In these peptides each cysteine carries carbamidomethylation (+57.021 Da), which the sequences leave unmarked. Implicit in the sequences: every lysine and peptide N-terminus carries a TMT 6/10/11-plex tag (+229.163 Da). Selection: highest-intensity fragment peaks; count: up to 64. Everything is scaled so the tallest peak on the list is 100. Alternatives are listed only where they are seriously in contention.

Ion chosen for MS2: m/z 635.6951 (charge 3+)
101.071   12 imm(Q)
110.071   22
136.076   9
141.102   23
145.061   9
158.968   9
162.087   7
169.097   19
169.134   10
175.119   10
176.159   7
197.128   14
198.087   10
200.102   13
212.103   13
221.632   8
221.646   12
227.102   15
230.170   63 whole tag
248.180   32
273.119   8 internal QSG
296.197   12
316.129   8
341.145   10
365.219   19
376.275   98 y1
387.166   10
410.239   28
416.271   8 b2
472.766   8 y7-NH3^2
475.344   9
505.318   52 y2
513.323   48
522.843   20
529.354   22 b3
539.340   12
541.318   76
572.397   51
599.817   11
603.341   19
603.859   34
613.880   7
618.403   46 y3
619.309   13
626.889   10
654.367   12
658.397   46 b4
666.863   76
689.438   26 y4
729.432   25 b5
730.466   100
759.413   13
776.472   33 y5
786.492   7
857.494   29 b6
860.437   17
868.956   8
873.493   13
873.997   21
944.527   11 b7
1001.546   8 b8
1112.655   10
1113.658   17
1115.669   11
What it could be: {"SVLEAQSGQSALEK": "secure"}
Modified residues: only the fixed ones; Elemental formula: C76[13C]8H143N19[15N]2O28; Error: +0.7 ppm; Matched intensity: 34%; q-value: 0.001; Observed mass: 1904.063 Da; Cleavage: one end was not made by the enzyme

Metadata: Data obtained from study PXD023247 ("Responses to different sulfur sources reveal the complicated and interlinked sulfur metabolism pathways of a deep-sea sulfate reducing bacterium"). In terms of species, the sample is from Oceanidesulfovibrio marinus. Recorded for this sample: run type: fraction series; strain: CS1; material: cells. The protease here was trypsin. Instrument: Q Exactive Plus; fragmentation: HCD.